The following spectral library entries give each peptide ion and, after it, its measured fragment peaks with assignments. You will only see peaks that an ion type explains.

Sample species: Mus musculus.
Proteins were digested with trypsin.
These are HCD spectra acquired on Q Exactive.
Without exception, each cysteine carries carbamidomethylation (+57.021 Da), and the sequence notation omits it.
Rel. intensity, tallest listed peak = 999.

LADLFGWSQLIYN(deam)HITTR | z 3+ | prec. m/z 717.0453
- 157.133 = 502 = a2
- 159.091 = 565 = imm W
- 175.119 = 173 = y1
- 185.128 = 457 = b2
- 187.071 = 27 = internal-AD
- 201.123 = 267 = internal-DL-CO
- 216.096 = 257 = internal-SQ
- 216.114 = 75 = internal-GW-CO
- 229.118 = 145 = internal-DL
- 233.165 = 128 = internal-LF-CO
- 242.151 = 30 = internal-QL
- 244.109 = 277 = internal-GW
- 261.160 = 107 = internal-LF
- 274.120 = 36 = internal-WS
- 276.168 = 34 = y2
- 300.155 = 999 = b3
- 329.183 = 150 = internal-SQL
- 331.140 = 29 = internal-GWS
- 376.186 = 34 = internal-DLF
- 377.214 = 179 = y3
- 391.177 = 40 = internal-FGW
- 433.209 = 34 = internal-DLFG
- 447.224 = 25 = internal-ADLF
- 490.298 = 94 = y4
- 627.357 = 634 = y5
- 742.382 = 167 = y6
- 905.445 = 485 = y7
- 1018.530 = 385 = y8
- 1131.615 = 218 = y9
- 1259.676 = 86 = y10
- 1346.709 = 190 = y11
Certainty: 99%